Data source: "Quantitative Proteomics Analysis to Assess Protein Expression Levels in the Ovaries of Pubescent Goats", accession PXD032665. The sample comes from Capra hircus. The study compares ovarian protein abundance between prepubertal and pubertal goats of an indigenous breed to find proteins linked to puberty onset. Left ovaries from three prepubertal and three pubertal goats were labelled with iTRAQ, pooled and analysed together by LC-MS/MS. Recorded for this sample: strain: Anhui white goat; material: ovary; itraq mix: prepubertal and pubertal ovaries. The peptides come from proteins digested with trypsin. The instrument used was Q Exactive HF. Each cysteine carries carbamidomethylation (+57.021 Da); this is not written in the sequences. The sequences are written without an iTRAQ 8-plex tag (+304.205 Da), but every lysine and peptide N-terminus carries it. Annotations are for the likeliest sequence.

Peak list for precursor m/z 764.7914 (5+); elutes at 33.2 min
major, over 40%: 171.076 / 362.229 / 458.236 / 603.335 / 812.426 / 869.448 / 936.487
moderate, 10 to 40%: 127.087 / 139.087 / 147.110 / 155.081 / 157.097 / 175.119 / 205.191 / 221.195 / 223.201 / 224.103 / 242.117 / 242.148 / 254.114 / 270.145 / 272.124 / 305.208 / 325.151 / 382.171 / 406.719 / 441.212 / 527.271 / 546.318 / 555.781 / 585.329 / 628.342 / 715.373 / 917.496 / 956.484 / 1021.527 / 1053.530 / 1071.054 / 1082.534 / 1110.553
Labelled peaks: 127.087 is int. GP-CO | 155.081 is int. GP | 157.097 is int. GV | 171.076 is int. P[Oxidation]G | 175.119 is y1 | 254.114 is int. P[Oxidation]GT-H2O | 270.145 is int. P[Oxidation]GV | 272.124 is int. P[Oxidation]GT | 325.151 is int. GPP[Oxidation]G | 362.229 is b1 | 406.719 is y8^2 | 441.212 is y4-NH3 | 458.236 is y4 | 527.271 is y11^2 | 546.318 is b3 | 555.781 is y12^2 | 585.329 is b4-H2O | 603.335 is b4 | 628.342 is y6 | 715.373 is y7 | 812.426 is y8 | 869.448 is y9 | 936.487 is b14^2 | 956.484 is y10 | 1021.527 is b16^2 | 1053.530 is y11 | 1071.054 is b17^2 | 1082.534 is b9 | 1110.553 is y12
Potential peptides:
1) GPSGPP[Oxidation]GPDGNKGEP[Oxidation]GVVGAP[Oxidation]GTAGPSGPSGLPGER (confidence 0.35)
Observed mass: 3818.921 Da